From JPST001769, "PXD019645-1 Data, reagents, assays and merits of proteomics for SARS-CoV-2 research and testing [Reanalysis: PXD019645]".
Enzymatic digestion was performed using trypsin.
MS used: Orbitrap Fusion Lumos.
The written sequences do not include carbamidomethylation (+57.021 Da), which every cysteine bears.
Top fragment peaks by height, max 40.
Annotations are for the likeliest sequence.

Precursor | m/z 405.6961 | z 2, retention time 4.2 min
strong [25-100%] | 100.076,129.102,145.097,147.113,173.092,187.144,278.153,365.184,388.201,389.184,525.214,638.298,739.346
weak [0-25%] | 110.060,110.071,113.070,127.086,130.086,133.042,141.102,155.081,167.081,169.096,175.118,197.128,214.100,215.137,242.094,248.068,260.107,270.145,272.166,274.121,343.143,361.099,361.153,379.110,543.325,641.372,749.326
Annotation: 147.113 (y1), 278.153 (y2), 365.184 (y3), 525.214 (y4), 638.298 (y5), 739.346 (y6), 173.092 (b2), 129.102 (y1-H2O), 130.086 (y1-NH3), 155.081 (b2-H2O), 145.097 (a2), 187.144 (internal TL-CO), 197.128 (internal TL-H2O), 215.137 (internal TL), 248.068 (internal CS), 274.121 (internal LC), 343.143 (internal LCS-H2O), 361.099 (internal CSM-H2O), 361.153 (internal LCS), 379.110 (internal CSM), 133.042 (Imm-C(cam))
Leading candidate: ATLCSMK 99%
Mods: only the fixed ones; Theoretical neutral mass: 809.3775 Da; Explained intensity: 71%; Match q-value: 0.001; Order taken from the database: none